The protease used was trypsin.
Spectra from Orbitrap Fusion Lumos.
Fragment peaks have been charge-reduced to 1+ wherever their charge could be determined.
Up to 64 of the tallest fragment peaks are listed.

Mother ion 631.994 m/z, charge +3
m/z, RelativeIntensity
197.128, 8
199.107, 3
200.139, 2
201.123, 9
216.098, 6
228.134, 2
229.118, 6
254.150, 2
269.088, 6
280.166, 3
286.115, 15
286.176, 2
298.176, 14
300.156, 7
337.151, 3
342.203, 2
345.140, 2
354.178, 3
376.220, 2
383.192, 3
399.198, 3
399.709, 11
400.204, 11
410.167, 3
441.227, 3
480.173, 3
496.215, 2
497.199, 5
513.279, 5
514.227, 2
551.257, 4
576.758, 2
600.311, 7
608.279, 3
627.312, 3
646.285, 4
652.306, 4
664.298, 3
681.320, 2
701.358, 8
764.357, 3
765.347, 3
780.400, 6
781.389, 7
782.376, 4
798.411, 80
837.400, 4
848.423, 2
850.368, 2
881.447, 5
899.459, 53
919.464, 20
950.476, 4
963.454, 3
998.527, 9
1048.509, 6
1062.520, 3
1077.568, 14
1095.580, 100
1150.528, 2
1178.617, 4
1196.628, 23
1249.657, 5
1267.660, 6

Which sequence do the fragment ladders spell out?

The precursor, m/z 631.994 with charge state 3+, has neutral mass 1892.960 Da.

y series, read from the C-terminus, beginning at water plus a proton (19.018):
y ion 376.220: +357.202 = a gap of unknown composition
y ion 513.279: +137.059 = H
y ion 600.311: +87.032 = S
y ion 701.358: +101.047 = T
y ion 798.411: +97.053 = P
y ion 899.459: +101.048 = T
y ion 998.527: +99.068 = V
y ion 1095.580: +97.053 = P
y ion 1196.628: +101.048 = T
y ion 1267.660: +71.032 = A
Beyond the last y ion, up to the whole peptide (MH+): 626.31 = a gap of unknown composition

b ions: N-terminus first, starting mass one proton (1.007):
b ion 286.115: +285.108 = a gap of unknown composition
b ion 399.198: +113.083 = L/I
b ion 514.227: +115.029 = D
b ion 627.312: +113.085 = L/I

Reading, N- to C-terminus: [285.108 Da]LDLATPVTPTSH[357.202 Da] (unresolved stretches are given as masses). L = Leu or Ile.

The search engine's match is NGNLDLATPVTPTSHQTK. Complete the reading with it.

The gap of 285.108 is NGN, calculated 285.107.
The gap of 357.202 is QTK, calculated 357.201.
Total: 1892.959 Da calculated, 1892.960 Da from the precursor.

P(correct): 0.99
Peak labels:
m/z 197.128: internal-PV
m/z 199.107: internal-TP
m/z 200.139: internal-NL-CO
m/z 201.123: internal-VT
m/z 228.134: internal-NL
m/z 229.118: internal-LD
m/z 269.088: b3-NH3
m/z 280.166: internal-TPV-H2O
m/z 286.115: b3
m/z 286.176: internal-LAT
m/z 298.176: internal-TPV
m/z 300.156: internal-DLA
m/z 342.203: internal-LDL
m/z 376.220: y3
m/z 399.198: b4
m/z 399.709: y7 2+
m/z 441.227: y8-H2O 2+
m/z 496.215: b5-H2O
m/z 497.199: b5-NH3
m/z 513.279: y4
m/z 514.227: b5
m/z 551.257: internal-PTSHQ
m/z 600.311: y5
m/z 627.312: b6
m/z 652.306: internal-PTSHQT
m/z 681.320: b7-NH3
m/z 701.358: y6
m/z 780.400: y7-H2O
m/z 781.389: b8-H2O
m/z 782.376: b8-NH3
m/z 798.411: y7
m/z 881.447: y8-H2O
m/z 899.459: y8
m/z 998.527: y9
m/z 1077.568: y10-H2O
m/z 1095.580: y10
m/z 1178.617: y11-H2O
m/z 1196.628: y11
m/z 1249.657: y12-H2O
m/z 1267.660: y12